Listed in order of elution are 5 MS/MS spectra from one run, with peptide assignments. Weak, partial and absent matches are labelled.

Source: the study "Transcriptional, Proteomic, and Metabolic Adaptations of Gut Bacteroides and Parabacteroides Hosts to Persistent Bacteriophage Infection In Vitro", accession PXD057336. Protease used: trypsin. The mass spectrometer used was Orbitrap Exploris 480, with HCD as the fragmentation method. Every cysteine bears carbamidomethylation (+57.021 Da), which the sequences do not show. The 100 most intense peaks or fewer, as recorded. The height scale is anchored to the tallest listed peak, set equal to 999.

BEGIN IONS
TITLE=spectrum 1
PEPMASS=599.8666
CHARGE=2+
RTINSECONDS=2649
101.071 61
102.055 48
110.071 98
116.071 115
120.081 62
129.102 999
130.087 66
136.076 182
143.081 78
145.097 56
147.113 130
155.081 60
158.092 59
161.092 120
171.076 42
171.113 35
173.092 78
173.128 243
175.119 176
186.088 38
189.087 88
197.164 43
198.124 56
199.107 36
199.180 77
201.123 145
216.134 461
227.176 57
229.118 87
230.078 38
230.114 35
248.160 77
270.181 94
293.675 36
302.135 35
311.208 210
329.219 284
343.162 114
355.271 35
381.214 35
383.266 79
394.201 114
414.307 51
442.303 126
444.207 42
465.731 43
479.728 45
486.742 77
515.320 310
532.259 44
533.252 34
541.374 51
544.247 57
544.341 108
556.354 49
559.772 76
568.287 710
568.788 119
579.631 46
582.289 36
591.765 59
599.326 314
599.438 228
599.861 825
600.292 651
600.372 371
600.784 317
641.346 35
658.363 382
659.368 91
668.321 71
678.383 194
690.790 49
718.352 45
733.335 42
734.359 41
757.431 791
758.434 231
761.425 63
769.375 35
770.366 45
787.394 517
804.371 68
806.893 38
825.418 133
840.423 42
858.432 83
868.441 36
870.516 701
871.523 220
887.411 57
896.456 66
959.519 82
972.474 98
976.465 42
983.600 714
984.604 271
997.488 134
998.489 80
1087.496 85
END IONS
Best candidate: SKLIVNGQAIR
Conf.: 99%
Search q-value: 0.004
What each peak is: y1 at 175.119, y6 at 658.363, y7 at 757.431, y8 at 870.516, y9 at 983.600, y10++ at 556.354, b2 at 216.134, b3 at 329.219, b4 at 442.303, b5 at 541.374, y1-NH3 at 158.092, b2-H2O at 198.124, b2-NH3 at 199.107, b3-H2O at 311.208, a4 at 414.307, internal KLI at 355.271, imm Q at 101.071, y6 13C at 659.368, y7 13C at 758.434, y8 13C at 871.523, y9 13C at 984.604

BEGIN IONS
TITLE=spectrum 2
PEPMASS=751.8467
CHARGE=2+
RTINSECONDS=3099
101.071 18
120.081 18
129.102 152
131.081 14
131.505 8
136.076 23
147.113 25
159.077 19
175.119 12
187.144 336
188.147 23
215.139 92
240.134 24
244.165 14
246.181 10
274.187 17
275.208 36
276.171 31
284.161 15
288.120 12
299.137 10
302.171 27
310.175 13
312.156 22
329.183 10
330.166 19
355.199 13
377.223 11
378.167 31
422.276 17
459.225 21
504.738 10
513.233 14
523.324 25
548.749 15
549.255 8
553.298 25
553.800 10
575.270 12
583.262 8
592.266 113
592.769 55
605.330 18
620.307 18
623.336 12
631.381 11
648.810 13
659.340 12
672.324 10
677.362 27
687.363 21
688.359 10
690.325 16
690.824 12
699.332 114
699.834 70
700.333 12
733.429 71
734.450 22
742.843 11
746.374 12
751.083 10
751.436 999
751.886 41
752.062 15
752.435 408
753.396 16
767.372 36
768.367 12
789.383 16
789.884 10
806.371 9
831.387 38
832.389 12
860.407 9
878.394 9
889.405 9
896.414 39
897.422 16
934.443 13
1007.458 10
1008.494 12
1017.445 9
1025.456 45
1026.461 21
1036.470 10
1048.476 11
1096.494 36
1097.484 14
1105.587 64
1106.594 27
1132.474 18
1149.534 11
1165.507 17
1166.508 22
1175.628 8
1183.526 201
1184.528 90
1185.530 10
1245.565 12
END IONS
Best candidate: EKIDADPESEDVR
Conf.: 40%
What each peak is: y1 at 175.119, y2 at 274.187, y7 at 831.387, y9 at 1017.445, y10 at 1132.474, y11 at 1245.565, b6 at 672.324, b2-H2O at 240.134, b10-H2O at 1096.494, b10-NH3 at 1097.484, b10-H2O++ at 548.749, precursor-H2O++ at 742.843, b10-H2O++ 13C at 549.255, y7 13C at 832.389

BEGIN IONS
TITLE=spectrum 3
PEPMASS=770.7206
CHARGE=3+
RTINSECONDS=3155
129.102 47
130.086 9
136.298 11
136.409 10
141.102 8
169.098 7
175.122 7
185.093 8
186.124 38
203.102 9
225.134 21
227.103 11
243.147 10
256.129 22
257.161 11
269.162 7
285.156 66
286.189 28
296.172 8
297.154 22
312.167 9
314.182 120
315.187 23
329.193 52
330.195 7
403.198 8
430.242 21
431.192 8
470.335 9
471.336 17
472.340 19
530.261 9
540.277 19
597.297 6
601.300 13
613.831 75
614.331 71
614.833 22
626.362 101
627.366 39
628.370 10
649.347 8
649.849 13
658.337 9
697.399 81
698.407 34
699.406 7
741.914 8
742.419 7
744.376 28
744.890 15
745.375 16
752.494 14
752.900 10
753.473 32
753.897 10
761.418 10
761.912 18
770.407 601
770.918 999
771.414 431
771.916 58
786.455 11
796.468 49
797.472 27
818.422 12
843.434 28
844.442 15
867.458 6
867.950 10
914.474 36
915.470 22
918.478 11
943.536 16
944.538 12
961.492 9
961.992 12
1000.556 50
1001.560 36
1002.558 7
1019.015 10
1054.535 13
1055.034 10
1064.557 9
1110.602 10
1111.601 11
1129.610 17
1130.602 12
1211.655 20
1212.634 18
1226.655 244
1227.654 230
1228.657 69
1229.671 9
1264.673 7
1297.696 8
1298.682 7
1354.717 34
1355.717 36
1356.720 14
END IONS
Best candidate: TTANSTVQ[+0.9840]NQSLYDGLAGANKR
Conf.: 40%
Other candidates: TTANSTVQNQSLYDGLAGANKR with an M+1 precursor, probability 20%; TTANSTVQN[+0.9840]QSLYDGLAGANKR, probability 15%; TTAN[+0.9840]STVQNQSLYDGLAGANKR, probability 5%
The extra dalton could be deamidation or an isotope peak.
What each peak is for the first candidate: y1 at 175.122, y8 at 786.455, y10 at 1064.557, y12 at 1264.673, y14++ at 753.897, y15++ at 818.422, y16++ at 867.950, y17++ at 918.478, y18++ at 961.992, y19++ at 1019.015, y20++ at 1054.535, b2 at 203.102, y2-NH3 at 286.189, y14-H2O++ at 744.890, b2-H2O at 185.093, b3-H2O at 256.129, y20++ 13C at 1055.034

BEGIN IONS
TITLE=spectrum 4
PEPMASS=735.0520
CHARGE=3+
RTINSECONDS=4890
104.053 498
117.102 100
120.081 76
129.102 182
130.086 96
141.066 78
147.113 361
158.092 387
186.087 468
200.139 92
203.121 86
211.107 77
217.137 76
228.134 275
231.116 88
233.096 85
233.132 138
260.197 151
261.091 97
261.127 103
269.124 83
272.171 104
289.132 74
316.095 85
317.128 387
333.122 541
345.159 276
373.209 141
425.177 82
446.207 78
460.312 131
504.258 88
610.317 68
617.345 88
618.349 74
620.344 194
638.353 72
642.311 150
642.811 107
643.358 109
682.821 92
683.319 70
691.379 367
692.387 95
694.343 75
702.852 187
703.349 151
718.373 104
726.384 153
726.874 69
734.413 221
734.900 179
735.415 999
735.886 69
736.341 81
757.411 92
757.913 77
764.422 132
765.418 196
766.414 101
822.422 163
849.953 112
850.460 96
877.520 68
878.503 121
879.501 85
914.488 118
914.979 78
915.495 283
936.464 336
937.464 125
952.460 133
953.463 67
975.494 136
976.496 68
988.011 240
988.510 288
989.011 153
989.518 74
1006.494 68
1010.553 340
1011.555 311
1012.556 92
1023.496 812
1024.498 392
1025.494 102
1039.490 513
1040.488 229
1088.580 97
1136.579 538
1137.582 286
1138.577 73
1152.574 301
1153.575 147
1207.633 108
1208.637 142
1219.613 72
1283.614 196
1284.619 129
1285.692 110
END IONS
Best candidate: VQFENAVEPEQVRELISSK with an M+1 precursor
Conf.: 90%
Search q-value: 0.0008
Protein's organism: Bacteroides intestinalis
What each peak is: y1 at 147.113, y11++ at 643.358, y13++ at 757.411, y15++ at 849.953, y17++ at 988.011, b2 at 228.134, y1-H2O at 129.102, y1-NH3 at 130.086, b2-NH3 at 211.107, a2 at 200.139, imm F at 120.081, y13++ 13C at 757.913, y15++ 13C at 850.460, y17++ 13C at 988.510, y17++ 13C2 at 989.011, y17++ 13C3 at 989.518

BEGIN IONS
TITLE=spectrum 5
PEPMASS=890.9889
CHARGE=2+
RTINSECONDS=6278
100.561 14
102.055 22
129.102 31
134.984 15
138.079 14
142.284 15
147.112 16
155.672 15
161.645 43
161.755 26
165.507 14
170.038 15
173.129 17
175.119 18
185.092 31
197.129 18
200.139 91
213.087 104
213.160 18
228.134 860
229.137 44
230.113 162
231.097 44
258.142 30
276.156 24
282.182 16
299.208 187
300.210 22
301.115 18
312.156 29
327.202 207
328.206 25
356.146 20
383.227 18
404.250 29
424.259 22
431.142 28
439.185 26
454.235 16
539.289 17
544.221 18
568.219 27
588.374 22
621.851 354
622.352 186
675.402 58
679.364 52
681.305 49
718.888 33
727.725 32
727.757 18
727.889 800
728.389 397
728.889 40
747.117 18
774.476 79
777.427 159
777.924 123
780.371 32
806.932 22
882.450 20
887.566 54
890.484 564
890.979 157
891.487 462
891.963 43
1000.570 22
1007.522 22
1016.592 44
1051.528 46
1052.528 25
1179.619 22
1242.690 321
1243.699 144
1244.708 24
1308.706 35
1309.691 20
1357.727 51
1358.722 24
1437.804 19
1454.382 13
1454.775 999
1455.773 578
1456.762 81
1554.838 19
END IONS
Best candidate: GGIVPDPEEIVSALKEK
Conf.: 99%
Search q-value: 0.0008
What each peak is: y1 at 147.112, y2 at 276.156, y3 at 404.250, y5 at 588.374, y6 at 675.402, y7 at 774.476, y8 at 887.566, y9 at 1016.592, y11 at 1242.690, y11++ at 621.851, y12 at 1357.727, y12++ at 679.364, y13 at 1454.775, y13++ at 727.889, y14++ at 777.427, b3 at 228.134, b4 at 327.202, b5 at 424.259, b6 at 539.289, b10 at 1007.522, y1-H2O at 129.102, y2-H2O at 258.142, y13-H2O++ at 718.888, a3 at 200.139, a4 at 299.208, internal PD-CO at 185.092, internal VP at 197.129, internal PD at 213.087, internal IV at 213.160, internal VPD at 312.156, internal PEE at 356.146, internal PDPE at 439.185, internal PDPEEI at 681.305, imm E at 102.055, b3 13C at 229.137, a4 13C at 300.210, b4 13C at 328.206, y11++ 13C at 622.352, y13++ 13C at 728.389, y13++ 13C2 at 728.889, y14++ 13C at 777.924, y11 13C at 1243.699, y11 13C2 at 1244.708, y12 13C at 1358.722, y13 13C at 1455.773